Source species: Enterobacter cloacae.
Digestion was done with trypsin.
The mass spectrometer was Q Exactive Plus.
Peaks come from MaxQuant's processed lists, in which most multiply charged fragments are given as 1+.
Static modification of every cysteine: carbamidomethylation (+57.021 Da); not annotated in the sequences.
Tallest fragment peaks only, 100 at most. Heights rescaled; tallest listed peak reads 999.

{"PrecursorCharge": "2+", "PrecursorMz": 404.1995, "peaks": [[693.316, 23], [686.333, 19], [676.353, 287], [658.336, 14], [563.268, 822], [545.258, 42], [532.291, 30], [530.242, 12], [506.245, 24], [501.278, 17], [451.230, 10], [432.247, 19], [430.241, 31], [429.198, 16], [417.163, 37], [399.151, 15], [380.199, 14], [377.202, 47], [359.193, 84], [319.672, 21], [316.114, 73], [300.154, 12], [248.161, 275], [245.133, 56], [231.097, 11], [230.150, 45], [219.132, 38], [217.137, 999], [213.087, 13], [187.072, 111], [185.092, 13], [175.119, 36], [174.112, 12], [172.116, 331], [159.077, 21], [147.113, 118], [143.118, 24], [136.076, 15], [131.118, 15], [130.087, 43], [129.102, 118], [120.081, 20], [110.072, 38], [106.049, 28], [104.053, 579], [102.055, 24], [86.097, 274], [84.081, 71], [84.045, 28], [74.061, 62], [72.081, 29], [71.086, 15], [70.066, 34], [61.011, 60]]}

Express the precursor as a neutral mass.
Neutral mass = 2 × (m/z − 1.00728) = 806.384 Da.

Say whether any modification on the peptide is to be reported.
The answer is no.

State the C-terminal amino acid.
Lysine, symbol K.

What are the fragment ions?
mz,ion
217.137,a2
563.268,y5
104.053,immonium M
676.353,y6
248.161,y2
86.097,immonium L/I
129.102,y1-18
147.113,y1
187.072,internal GE
359.193,y3-18
316.114,internal GEE
84.081,immonium K-17
74.061,immonium T
245.133,b2
377.202,y3
230.150,y2-18
130.087,y1-17
545.258,y5-18
417.163,internal GEET
84.045,immonium E-18
102.055,immonium E
506.245,y4
159.077,internal GE-28
429.198,internal IGEE
658.336,y6-18
213.087,internal ET-18
300.154,internal IGE
231.097,internal ET

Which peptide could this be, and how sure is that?
- MIGEETK, probability 99%

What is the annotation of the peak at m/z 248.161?
The annotation at m/z 248.161 is y2, which stands for the last 2 residues (TK), charge 1+.

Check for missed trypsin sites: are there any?
No missed sites.

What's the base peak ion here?
m/z 217.137 is a2: the first 2 residues (MI), charge 1+, minus CO.